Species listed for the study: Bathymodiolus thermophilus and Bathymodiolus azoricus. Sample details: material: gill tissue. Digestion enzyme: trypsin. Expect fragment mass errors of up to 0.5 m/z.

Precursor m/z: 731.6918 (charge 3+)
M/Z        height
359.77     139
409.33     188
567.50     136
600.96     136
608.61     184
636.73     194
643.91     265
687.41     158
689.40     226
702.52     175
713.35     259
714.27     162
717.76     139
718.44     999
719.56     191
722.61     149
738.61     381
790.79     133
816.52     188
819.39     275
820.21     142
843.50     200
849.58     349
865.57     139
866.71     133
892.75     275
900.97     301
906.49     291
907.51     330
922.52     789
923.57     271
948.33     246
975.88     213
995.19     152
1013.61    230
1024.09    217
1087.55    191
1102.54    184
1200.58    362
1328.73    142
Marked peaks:
ion	m/z
y6	718.44
y8	922.52
b14²⁺	738.61
b11	1200.58
y15²⁺	819.39
y8 13C	923.57
y17²⁺	948.33
y13²⁺	689.40
b19²⁺	1024.09
b16²⁺	843.50
b12²⁺	636.73
y6 13C	719.56
b10	1087.55
y3	409.33
b7	816.52
b6	687.41
b13	1328.73
y6²⁺	359.77
y7	865.57
b11²⁺	600.96
Putative IDs: {"GIQEQMEN(deam)GVLAGFPLVDM(ox)K": "95%"}
Modifications: deamidation on N8 and oxidation on M19
Formula: C95H153N23O32S2
Calculated monoisotopic mass: 2192.0493 Da
Mass error: +1.9 ppm
Explained intensity: 57%
Cleavages seen: 12 of 19
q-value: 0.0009
Order not shown by the fragments: G1-Q3, E4-Q5, N8-V10, P15-L16, D18-M19